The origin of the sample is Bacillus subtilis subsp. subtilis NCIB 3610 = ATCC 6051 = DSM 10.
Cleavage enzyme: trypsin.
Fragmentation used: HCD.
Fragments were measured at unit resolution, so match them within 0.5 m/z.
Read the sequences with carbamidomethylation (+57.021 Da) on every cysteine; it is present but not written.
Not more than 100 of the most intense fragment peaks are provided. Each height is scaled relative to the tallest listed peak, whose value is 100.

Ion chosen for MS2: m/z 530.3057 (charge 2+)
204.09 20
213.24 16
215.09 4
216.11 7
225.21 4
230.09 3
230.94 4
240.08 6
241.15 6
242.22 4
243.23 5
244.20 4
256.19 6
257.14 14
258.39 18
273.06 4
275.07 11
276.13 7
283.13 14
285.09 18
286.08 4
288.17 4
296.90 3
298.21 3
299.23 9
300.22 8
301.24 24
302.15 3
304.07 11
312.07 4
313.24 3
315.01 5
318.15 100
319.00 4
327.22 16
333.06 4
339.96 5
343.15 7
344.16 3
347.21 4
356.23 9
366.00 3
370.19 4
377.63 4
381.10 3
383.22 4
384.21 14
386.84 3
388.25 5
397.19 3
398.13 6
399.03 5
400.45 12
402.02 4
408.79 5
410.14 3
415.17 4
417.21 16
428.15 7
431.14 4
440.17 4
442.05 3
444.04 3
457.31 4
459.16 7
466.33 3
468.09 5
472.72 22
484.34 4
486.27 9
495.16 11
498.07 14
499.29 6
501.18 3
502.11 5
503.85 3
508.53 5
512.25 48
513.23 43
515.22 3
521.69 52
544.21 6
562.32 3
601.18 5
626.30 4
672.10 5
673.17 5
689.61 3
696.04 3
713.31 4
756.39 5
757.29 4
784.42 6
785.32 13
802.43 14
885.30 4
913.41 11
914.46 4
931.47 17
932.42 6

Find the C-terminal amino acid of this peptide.
That is lysine (K).

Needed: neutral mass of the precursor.
1058.597 Da. Working: subtract the proton mass 1.00728 from the m/z, then multiply by 2.

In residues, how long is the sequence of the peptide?
9 residues long.

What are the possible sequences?
KELDDAIKK
Assignment confidence: very high, 99%

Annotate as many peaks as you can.
y(2)+ +KK at 275.07, y(3)+ +I at 388.25, y(7)+ at 802.43, y(8)+ +E at 931.47, b(4)+ at 486.27, b(5)+ +D at 601.18, b(5)++ at 301.24, b(7)+ +AI at 785.32, b(8)+ +K at 913.41, y(2)-H2O+ at 257.14, y(3)-H2O+ at 370.19, y(7)-H2O+ at 784.42, b(2)-H2O+ at 240.08, b(2)-NH3+ at 241.15, a(3)+ at 343.15, y(8)+ iso1 at 932.42

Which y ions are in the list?
y2, y3, y7 and y8.

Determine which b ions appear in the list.
b4, b5, b7 and b8.

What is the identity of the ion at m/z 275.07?
The identity of the m/z 275.07 peak is y(2)+: the last 2 residues (KK), charge 1+.